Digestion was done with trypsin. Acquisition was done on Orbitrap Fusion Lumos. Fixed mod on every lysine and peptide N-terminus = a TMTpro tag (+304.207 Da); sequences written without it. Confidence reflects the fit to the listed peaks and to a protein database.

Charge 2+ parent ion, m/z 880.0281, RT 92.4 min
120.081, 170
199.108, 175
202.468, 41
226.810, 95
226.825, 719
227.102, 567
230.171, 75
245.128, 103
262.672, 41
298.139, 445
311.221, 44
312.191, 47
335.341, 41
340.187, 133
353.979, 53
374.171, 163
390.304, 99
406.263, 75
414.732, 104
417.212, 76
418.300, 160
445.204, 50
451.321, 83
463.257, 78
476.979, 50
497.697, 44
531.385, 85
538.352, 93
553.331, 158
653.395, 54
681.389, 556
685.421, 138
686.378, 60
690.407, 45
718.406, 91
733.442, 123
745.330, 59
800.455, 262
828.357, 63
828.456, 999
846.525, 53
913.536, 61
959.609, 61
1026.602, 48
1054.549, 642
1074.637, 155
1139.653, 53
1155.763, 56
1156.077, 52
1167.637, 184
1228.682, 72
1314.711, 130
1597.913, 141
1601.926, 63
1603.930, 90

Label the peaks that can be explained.
- 120.081: immonium F
- 390.304: a1
- 418.300: b1
- 451.321: y1
- 531.385: b2
- 538.352: y2
- 685.421: y3
- 733.442: b4
- 800.455: y4
- 846.525: b5
- 913.536: y5
- 959.609: b6
- 1026.602: y6
- 1074.637: b7
- 1228.682: y8

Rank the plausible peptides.
IISDILDFSK [99%]

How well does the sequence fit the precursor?
The calculated m/z is 880.0285, so the error is -0.4 ppm.

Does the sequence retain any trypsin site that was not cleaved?
Missed cleavages: none.

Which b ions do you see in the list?
b1, b2, b4, b5, b6 and b7.

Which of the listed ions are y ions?
y1, y2, y3, y4, y5, y6 and y8.